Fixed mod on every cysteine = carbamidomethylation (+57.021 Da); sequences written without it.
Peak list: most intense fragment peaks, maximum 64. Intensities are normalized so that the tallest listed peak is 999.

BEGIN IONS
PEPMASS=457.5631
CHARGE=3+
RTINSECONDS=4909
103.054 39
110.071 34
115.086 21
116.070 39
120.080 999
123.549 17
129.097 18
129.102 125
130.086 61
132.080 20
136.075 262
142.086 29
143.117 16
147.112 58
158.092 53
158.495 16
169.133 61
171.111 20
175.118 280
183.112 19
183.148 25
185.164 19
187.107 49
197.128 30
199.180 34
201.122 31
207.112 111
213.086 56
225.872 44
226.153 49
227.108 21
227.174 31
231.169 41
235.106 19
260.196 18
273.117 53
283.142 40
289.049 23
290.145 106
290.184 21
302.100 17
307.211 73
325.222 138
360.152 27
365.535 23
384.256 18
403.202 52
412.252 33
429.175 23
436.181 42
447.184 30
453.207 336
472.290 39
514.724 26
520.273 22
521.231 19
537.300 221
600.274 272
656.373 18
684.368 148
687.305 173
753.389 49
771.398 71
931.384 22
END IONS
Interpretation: KPVPDFSFYDR
Probability: 99%
Chemical formula: C65H91N15O18 | Mass error: +0.6 ppm | Intensity explained: 77% | Bonds covered: 8 of 10 | Residues the ladder does not order: K1-P2, P4-D5
Peak assignments:
imm. F 120.080
imm. Y 136.075
y1-NH3 158.092
int PV-CO 169.133
y1 175.118
int PV 197.128
int FS-CO 207.112
int PD 213.086
b2 226.153
y3 2+ 227.108
int FS 235.106
y2-NH3 273.117
y2 290.145
b3-H2O 307.211
b3 325.222
int PDF 360.152
y3-NH3 436.181
int PDFS 447.184
y3 453.207
y8-H2O 2+ 514.724
b5-NH3 520.273
b5 537.300
y4 600.274
a6 656.373
b6 684.368
y5 687.305
b7-H2O 753.389
b7 771.398
y7-H2O 931.384

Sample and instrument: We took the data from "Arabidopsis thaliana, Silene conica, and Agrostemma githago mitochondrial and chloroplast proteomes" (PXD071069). Cleavage enzyme: trypsin. The peptide ions were fragmented by HCD; the mass spectrometer was Q Exactive HF.